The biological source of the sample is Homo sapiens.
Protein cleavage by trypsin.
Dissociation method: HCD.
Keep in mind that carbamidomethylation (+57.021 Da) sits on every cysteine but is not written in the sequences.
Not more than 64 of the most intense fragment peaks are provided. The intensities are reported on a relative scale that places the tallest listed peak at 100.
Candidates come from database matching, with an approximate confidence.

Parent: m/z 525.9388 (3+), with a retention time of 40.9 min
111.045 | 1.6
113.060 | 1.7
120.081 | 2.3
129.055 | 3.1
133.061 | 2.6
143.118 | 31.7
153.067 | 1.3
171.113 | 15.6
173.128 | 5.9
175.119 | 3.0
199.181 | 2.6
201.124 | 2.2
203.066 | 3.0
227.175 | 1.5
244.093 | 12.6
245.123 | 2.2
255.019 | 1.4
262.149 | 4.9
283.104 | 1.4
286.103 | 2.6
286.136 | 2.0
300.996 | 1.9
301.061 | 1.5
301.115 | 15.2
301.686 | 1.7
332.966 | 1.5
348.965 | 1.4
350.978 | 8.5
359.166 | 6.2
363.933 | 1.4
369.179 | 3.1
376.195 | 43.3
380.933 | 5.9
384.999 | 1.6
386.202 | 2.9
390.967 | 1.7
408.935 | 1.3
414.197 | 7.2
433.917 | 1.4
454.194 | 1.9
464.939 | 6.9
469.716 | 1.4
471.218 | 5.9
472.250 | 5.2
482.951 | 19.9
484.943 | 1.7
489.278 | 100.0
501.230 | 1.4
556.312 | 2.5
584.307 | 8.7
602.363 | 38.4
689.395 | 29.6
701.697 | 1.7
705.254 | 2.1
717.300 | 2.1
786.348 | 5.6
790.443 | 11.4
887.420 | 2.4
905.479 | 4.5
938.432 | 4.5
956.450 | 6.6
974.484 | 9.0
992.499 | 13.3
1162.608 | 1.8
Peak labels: 175.119 is y1 +R, 262.149 is y2 +S, 376.195 is y3 +N, 489.278 is y4 +L, 602.363 is y5 +L, 301.686 is y5²⁺, 689.395 is y6 +S, 790.443 is y7 +T, 905.479 is y8 +N(+0.98), 992.499 is y9 +S, 1162.608 is y11 +GI, 171.113 is b2 +AV, 286.136 is b3 +D, 414.197 is b4 +Q, 471.218 is b5 +G, 584.307 is b6 +I, 887.420 is b9 +SN(+0.98)T, 245.123 is y2-NH3, 359.166 is y3-NH3, 472.250 is y4-NH3, 974.484 is y9-H2O, 454.194 is b5-NH3, 143.118 is a2, 386.202 is a4, 556.312 is a6, 173.128 is internal-IS-CO, 199.181 is internal-LL-CO, 201.124 is internal-IS, 203.066 is internal-SN(+0.98), 227.175 is internal-LL, 244.093 is internal-DQ, 301.115 is internal-DQG
Possible identities:
#1 AVDQGISN(+0.98)TSLLNSR (confidence 0.99)
Formula: C64H110N20O26
Calculated mass: 1574.7900 Da
Neutral mass: 1574.795 Da
Stretches of unproven order: A1-V2